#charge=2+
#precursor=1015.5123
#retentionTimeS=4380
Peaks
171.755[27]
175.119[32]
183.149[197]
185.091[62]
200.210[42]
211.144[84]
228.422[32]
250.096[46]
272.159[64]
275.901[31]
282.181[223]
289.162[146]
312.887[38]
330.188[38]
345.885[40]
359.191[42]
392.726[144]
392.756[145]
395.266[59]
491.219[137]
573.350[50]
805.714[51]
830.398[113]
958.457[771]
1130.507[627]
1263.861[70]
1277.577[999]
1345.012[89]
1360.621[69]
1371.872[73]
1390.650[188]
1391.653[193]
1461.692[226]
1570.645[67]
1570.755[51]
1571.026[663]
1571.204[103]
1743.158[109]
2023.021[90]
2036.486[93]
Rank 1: TGLSPIAIFGN(deam)GAPIESDNR (confident, 99%)
PTMs: deamidation on N11; Calculated monoisotopic mass: 2029.0116 Da; Precursor error: -0.8 ppm; Share of listed intensity explained: 66%; Bond coverage: 11 of 19; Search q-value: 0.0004
Fragment matches: 175.12 is y1+; 289.16 is y2+; 491.22 is y4+; 830.40 is y7+; 958.46 is y9+; 1130.51 is y11+; 1277.58 is y12+; 1390.65 is y13+; 1461.69 is y14+; 272.16 is b3+; 359.19 is b4+; 183.15 is int. PI-CO; 185.09 is int. SP; 211.14 is int. PI; 282.18 is int. PIA; 395.27 is int. PIAI; 1391.65 is y13+ iso1

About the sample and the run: Material from Schistosoma mansoni was analysed. Digestion was done with trypsin. Which instrument? Q Exactive HF.